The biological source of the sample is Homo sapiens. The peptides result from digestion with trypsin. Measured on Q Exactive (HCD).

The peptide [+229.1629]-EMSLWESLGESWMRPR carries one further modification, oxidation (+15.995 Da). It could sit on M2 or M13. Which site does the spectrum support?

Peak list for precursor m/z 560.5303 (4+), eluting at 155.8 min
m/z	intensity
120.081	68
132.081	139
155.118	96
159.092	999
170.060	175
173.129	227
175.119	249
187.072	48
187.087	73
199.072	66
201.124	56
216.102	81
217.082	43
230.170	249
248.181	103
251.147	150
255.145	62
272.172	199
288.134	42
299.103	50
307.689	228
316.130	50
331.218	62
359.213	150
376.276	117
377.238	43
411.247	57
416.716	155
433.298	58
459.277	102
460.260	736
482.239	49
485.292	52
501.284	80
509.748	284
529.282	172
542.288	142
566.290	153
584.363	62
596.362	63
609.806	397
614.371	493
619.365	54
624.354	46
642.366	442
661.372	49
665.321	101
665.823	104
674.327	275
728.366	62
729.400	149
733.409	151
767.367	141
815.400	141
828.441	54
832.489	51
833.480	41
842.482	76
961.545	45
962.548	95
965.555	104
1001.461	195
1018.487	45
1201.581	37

Modified at M2: [+229.1629]-EM[+15.9949]SLWESLGESWMRPR. With the modification on M2 there is a fit to y8^2 at 509.748, y10^2 at 609.806 and y11^2 at 674.327; with it on M13 there is not.

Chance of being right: 90%
Explained peaks:
Imm-W 159.092
internal SL-28 173.129
y1 175.119
internal GE 187.072
internal ES-18 199.072
internal SL 201.124
internal ES 217.082
tag ion 230.170
y2-17 255.145
y2 272.172
internal WE-28 288.134
internal WE 316.130
a1 331.218
b1 359.213
y3-17 411.247
y6^2 416.716
y8^2 509.748
b3-64 529.282
y4-17 542.288
y9^2 566.290
y10^2 609.806
b4-64 642.366
y11-18^2 665.321
y11-18^2 iso1 665.823
y11^2 674.327
y5-17 728.366
y12^2 767.367
y6-17 815.400
b5-64 828.441
y8-17 1001.461
y8 1018.487
y10-17 1201.581